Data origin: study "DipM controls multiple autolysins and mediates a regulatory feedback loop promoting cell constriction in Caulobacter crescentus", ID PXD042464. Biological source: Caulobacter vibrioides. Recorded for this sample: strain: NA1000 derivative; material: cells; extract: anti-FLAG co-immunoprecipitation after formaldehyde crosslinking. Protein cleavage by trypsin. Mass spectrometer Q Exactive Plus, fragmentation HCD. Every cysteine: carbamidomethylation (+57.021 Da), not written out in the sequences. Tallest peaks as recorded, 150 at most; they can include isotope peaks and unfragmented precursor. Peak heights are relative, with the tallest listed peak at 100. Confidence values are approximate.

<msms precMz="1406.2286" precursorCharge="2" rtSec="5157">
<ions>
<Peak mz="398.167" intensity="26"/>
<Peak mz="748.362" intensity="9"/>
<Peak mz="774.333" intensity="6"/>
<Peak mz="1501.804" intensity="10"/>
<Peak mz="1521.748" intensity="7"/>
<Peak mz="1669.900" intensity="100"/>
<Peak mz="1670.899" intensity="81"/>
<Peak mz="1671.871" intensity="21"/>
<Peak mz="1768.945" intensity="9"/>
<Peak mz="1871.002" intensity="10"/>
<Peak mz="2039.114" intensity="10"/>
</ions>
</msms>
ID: SAAFPGENPATVPAPETIAPFMVDLLR [60%]
Fragment annotation: 398.167 = internal PGEN | 774.333 = b8 | 1501.804 = y13 | 1669.900 = y15 | 1670.899 = y15+i | 1768.945 = y16